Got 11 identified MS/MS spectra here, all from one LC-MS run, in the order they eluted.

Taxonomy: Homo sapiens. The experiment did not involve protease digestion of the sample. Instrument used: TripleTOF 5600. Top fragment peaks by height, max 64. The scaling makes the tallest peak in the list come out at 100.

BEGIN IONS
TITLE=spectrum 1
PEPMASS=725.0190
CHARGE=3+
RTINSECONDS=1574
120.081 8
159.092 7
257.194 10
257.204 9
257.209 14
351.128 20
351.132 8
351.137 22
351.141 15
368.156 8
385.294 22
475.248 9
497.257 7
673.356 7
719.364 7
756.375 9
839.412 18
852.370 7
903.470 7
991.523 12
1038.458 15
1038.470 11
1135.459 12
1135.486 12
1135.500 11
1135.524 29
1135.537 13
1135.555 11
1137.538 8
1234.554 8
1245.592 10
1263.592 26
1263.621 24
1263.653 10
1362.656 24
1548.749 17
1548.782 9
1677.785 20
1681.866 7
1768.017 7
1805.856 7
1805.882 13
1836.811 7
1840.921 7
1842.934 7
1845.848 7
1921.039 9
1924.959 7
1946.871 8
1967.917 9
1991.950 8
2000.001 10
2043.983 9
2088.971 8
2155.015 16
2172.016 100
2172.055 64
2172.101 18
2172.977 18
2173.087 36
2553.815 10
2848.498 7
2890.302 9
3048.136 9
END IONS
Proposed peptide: KPWGRTASYTDVWEKWY
Estimated confidence: highly likely, 90%
Other possibilities: none
Calculated monoisotopic mass: 2172.0429 Da | Precursor error: -3.5 ppm | Organism: Homo sapiens | Measured neutral mass: 2172.035 Da
Assigned peaks: y2 (368.156); b11 (1263.621); b12 (1362.656); b13 (1548.749); b14 (1677.785); b14^2 (839.412); b15 (1805.882); b15^2 (903.470); b16 (1991.950); b11-18 (1245.592); immonium W (159.092)

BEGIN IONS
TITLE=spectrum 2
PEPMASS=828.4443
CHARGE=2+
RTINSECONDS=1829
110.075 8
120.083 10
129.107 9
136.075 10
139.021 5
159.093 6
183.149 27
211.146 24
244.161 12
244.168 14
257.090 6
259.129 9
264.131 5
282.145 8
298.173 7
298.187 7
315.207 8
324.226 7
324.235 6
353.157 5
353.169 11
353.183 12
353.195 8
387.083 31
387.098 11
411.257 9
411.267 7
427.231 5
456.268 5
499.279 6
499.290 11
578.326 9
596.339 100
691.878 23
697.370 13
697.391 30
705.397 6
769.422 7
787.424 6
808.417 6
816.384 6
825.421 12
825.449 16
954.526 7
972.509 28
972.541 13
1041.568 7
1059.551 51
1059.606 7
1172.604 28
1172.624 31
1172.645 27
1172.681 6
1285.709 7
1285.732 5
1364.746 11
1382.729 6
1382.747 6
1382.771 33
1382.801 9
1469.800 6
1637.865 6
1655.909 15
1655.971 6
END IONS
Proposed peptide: WSPILSFQTPPSAPK
Estimated confidence: almost certain, 99%
Other possibilities: none
Calculated monoisotopic mass: 1654.8719 Da | Precursor error: +1.3 ppm | Organism: Homo sapiens | Measured neutral mass: 1654.874 Da
Assigned peaks: y2 (244.168); y3 (315.207); y5 (499.290); y6 (596.339); y7 (697.391); y8 (825.449); y9 (972.509); y10 (1059.551); y11 (1172.624); y12 (1285.709); y13 (1382.771); y13^2 (691.878); y14 (1469.800); y3-17 (298.173); y6-18 (578.326); y8-17 (808.417); y13-18 (1364.746); b3-18 (353.157); int(PI-28) (183.149); int(PI) (211.146); int(PPS) (282.145); int(PIL) (324.226); int(PPSA) (353.183); immonium F (120.083); immonium W (159.093)

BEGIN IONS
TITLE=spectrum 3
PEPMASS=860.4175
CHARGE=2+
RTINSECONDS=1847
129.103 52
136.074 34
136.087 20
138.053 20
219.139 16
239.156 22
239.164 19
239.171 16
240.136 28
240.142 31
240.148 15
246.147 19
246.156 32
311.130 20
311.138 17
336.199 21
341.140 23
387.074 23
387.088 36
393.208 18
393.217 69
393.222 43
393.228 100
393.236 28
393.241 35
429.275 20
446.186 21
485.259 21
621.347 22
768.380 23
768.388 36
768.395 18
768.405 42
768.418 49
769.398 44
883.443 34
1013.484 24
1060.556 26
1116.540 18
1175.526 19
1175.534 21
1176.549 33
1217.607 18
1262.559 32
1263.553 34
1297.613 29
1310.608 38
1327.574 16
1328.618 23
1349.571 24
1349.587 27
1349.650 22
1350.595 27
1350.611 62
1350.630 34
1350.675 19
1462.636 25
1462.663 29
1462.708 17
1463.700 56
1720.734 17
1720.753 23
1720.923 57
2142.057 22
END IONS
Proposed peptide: KELSSYEDFLDARF
Estimated confidence: almost certain, 99%
Other possibilities: none
Calculated monoisotopic mass: 1718.8152 Da | Precursor error: +3.1 ppm | Organism: Homo sapiens | Measured neutral mass: 1718.820 Da
Assigned peaks: y3 (393.222); y5 (621.347); y6 (768.405); y7 (883.443); y9 (1175.534); y10 (1262.559); y11 (1349.587); y12 (1462.663); b2-18 (240.136); immonium Y (136.074); y10 iso1 (1263.553); y11 iso1 (1350.595)

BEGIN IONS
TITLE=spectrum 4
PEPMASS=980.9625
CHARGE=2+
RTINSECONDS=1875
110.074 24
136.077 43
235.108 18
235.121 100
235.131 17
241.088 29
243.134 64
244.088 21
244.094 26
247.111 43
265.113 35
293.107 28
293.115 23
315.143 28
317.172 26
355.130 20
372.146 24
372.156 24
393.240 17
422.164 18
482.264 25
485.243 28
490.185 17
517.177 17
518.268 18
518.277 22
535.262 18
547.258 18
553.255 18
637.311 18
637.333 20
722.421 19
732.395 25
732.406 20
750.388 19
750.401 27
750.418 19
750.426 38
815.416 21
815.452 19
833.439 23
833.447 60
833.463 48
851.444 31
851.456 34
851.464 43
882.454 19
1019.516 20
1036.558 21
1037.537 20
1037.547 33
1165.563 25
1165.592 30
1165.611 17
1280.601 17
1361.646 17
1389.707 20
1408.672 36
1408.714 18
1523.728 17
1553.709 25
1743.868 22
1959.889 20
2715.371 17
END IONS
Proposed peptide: HPSTLTLTWQDQYEEL
Estimated confidence: highly likely, 90%
Other possibilities: none
Calculated monoisotopic mass: 1959.9214 Da | Precursor error: -5.6 ppm | Organism: Homo sapiens | Measured neutral mass: 1959.910 Da
Assigned peaks: y4 (553.255); b2 (235.121); b6 (637.333); b7 (750.418); b8 (851.464); b9 (1037.537); b10 (1165.592); b12 (1408.672); y2-18 (243.134); b5-18 (518.268); b7-18 (732.406); b8-18 (833.447); b9-18 (1019.516); b13-18 (1553.709); a7 (722.421); immonium H (110.074); immonium Y (136.077)

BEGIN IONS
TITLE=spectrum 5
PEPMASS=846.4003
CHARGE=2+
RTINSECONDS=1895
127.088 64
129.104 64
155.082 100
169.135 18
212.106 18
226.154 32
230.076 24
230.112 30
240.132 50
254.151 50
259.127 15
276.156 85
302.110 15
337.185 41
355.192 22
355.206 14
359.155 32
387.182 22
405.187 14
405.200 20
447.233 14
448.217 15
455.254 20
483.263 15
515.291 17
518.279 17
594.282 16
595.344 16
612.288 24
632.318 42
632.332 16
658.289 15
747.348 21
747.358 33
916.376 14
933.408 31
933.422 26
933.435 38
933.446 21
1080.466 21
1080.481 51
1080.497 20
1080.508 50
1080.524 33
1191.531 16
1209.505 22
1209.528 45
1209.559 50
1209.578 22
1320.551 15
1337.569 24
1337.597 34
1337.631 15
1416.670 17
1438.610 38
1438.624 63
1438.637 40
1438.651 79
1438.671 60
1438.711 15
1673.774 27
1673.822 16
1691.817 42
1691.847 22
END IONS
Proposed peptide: GPVTQEFWDNLEKE
Estimated confidence: almost certain, 99%
Other possibilities: none
Calculated monoisotopic mass: 1690.7839 Da | Precursor error: +1.3 ppm | Measured neutral mass: 1690.786 Da
Assigned peaks: y2 (276.156); y3 (405.200); y4 (518.279); y5 (632.332); y6 (747.348); y7 (933.435); y8 (1080.497); y9 (1209.528); y10 (1337.597); y11 (1438.651); b2 (155.082); b3 (254.151); b4 (355.192); b5 (483.263); b6 (612.288); b12 (1416.670); y2-17 (259.127); y3-18 (387.182); y9-18 (1191.531); y10-17 (1320.551); b4-18 (337.185); b6-18 (594.282); a2 (127.088); a3 (226.154); int(DN) (230.076); int(TQ) (230.112); int(TQE) (359.155)

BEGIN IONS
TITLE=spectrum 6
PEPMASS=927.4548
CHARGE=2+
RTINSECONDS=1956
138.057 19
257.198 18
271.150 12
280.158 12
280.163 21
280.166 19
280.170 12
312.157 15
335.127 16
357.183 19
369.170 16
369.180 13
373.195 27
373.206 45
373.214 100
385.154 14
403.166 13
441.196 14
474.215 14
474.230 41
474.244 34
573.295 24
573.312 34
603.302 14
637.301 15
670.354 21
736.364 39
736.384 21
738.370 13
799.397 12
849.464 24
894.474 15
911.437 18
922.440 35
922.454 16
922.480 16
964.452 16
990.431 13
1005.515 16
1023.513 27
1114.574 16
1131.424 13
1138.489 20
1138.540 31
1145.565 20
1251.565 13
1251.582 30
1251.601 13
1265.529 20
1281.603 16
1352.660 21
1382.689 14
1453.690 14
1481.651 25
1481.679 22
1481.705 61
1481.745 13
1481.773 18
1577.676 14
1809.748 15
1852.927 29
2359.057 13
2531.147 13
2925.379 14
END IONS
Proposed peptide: VDKMVYWTDITEPSIG
Estimated confidence: almost certain, 99%
Other possibilities: none
Calculated monoisotopic mass: 1852.8917 Da | Precursor error: +1.8 ppm | Organism: Homo sapiens | Measured neutral mass: 1852.895 Da
Assigned peaks: y4 (373.206); y6 (603.302); y11 (1281.603); b4 (474.244); b5 (573.312); b6 (736.364); b7 (922.454); b8 (1023.513); b9 (1138.540); b10 (1251.601); b11 (1352.660); b12 (1481.705); int(WTD-18) (385.154); int(WTD) (403.166)

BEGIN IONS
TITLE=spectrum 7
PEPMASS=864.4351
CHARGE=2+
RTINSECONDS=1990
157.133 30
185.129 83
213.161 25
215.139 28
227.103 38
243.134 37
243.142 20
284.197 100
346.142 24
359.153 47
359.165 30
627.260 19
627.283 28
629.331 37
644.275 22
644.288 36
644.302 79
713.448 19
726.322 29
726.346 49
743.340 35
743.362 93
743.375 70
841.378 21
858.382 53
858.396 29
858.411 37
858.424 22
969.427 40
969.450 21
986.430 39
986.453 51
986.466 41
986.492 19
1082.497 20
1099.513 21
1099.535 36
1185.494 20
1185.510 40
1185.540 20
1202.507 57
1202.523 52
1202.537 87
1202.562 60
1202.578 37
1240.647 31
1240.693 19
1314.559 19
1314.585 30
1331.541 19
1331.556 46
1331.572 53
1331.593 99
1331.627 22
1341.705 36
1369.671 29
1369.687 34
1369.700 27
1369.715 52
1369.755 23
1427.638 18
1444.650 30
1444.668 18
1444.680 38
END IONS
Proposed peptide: LAVLECLQDVREPEN
Estimated confidence: almost certain, 99%
Other possibilities: none
Calculated monoisotopic mass: 1726.8560 Da | Precursor error: -0.2 ppm | Organism: Homo sapiens | Measured neutral mass: 1726.856 Da
Assigned peaks: y3 (359.153); y5 (644.302); y6 (743.362); y7 (858.396); y8 (986.453); y9 (1099.535); y10 (1202.537); y11 (1331.593); y12 (1444.668); b2 (185.129); b3 (284.197); b6 (629.331); b11 (1240.693); b12 (1369.715); y5-17 (627.283); y6-17 (726.346); y7-17 (841.378); y8-17 (969.427); y9-17 (1082.497); y10-17 (1185.510); y11-17 (1314.559); y12-17 (1427.638); a2 (157.133); int(VL) (213.161); int(LE-28) (215.139); int(EP) (227.103); int(LE) (243.134); int(LEC) (346.142)

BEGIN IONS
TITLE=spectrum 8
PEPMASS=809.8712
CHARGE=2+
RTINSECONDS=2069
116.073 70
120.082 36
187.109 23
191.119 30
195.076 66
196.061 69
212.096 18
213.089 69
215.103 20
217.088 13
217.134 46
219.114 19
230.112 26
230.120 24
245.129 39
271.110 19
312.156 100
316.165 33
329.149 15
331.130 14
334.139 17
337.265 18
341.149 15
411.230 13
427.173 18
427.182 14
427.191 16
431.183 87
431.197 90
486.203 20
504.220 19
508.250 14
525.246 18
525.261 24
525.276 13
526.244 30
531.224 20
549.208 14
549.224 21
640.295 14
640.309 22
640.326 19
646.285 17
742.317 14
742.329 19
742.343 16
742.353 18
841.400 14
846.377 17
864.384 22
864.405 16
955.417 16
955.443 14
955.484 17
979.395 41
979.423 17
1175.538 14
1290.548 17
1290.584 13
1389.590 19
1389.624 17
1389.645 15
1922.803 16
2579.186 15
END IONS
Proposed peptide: AFDTNPFADPVDVNP
Estimated confidence: almost certain, 99%
Other possibilities: none
Calculated monoisotopic mass: 1617.7311 Da | Precursor error: -2.0 ppm | Organism: Homo sapiens | Measured neutral mass: 1617.728 Da
Assigned peaks: y2 (230.112); y6 (640.326); b2 (219.114); b3 (334.139); b5 (549.224); b6 (646.285); b8 (864.384); b9 (979.423); b11 (1175.538); b12 (1290.548); b13 (1389.624); y2-17 (213.089); y3-17 (312.156); y4-17 (427.182); y5-18 (525.261); y5-17 (526.244); y9-18 (955.443); b5-18 (531.224); b8-18 (846.377); a2 (191.119); int(PFA) (316.165); immonium F (120.082)

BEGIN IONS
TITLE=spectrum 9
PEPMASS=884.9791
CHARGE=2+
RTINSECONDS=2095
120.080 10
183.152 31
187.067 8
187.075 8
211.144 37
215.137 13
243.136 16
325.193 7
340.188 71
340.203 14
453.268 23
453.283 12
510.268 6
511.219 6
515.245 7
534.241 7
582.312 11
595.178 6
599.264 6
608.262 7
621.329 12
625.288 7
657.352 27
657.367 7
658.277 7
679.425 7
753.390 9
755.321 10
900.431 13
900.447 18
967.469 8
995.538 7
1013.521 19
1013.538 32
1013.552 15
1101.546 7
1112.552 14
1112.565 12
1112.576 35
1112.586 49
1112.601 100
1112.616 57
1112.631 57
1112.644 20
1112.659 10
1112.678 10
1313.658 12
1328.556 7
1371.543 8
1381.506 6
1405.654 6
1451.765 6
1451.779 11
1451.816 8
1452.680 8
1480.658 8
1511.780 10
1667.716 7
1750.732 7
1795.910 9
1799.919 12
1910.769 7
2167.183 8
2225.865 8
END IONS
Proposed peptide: KPINNADFIVPIEIEG
Estimated confidence: highly likely, 90%
Other possibilities: none
Calculated monoisotopic mass: 1767.9407 Da | Precursor error: +1.7 ppm | Organism: Homo sapiens | Measured neutral mass: 1767.944 Da
Assigned peaks: y6 (657.352); b4 (453.283); b7 (753.390); b8 (900.447); b9 (1013.538); b10 (1112.616); b13 (1451.779); y2-18 (187.075); b6-17 (621.329); b9-18 (995.538); immonium F (120.080)

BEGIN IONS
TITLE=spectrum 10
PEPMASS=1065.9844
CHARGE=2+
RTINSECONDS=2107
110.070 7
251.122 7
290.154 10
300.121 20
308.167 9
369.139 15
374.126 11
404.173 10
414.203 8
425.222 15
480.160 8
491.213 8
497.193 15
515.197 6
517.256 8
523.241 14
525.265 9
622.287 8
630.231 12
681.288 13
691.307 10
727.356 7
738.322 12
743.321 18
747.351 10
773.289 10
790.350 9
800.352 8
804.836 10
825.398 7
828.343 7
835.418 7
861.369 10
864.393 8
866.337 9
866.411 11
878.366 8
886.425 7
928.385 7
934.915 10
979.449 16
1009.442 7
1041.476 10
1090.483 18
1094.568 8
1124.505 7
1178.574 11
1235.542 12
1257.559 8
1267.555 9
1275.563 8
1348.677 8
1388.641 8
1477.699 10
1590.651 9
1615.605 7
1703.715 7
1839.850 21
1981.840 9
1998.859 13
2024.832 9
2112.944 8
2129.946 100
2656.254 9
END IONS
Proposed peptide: LPSDSQDLGQHGLEEDFML
Estimated confidence: highly likely, 90%
Other possibilities: none
Calculated monoisotopic mass: 2129.9575 Da | Precursor error: -1.5 ppm | Organism: Homo sapiens | Measured neutral mass: 2129.954 Da
Assigned peaks: y9 (1090.483); y11 (1275.563); y12 (1388.641); y18^2 (1009.442); b7 (743.321); b10 (1041.476); b12 (1235.542); b14 (1477.699); b16^2 (861.369); b17^2 (934.915); y11-18 (1257.559); b18-18 (1981.840); immonium H (110.070)

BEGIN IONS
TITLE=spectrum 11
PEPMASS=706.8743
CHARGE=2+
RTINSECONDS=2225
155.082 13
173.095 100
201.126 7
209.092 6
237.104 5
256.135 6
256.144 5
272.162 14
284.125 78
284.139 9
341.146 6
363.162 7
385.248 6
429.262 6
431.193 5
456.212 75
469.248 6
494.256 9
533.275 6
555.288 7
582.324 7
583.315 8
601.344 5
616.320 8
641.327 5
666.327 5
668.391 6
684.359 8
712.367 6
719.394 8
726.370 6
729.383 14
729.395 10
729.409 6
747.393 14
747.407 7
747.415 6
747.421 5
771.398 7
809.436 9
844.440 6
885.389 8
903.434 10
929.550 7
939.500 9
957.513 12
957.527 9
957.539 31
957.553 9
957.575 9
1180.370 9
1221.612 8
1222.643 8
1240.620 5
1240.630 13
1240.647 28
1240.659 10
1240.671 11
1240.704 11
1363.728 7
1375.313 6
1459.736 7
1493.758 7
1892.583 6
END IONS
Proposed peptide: TLGITNFPIPGEPG
Estimated confidence: highly likely, 90%
Other possibilities: none
Calculated monoisotopic mass: 1411.7347 Da | Precursor error: -0.5 ppm | Organism: Homo sapiens | Measured neutral mass: 1411.734 Da
Assigned peaks: y2 (173.095); y5 (456.212); b3 (272.162); b4 (385.248); b7 (747.407); b9 (957.539); b12 (1240.659); y2-18 (155.082); y3-18 (284.125); y4-18 (341.146); b6-18 (582.324); b6-17 (583.315); b7-18 (729.395); b12-18 (1222.643); a9 (929.550)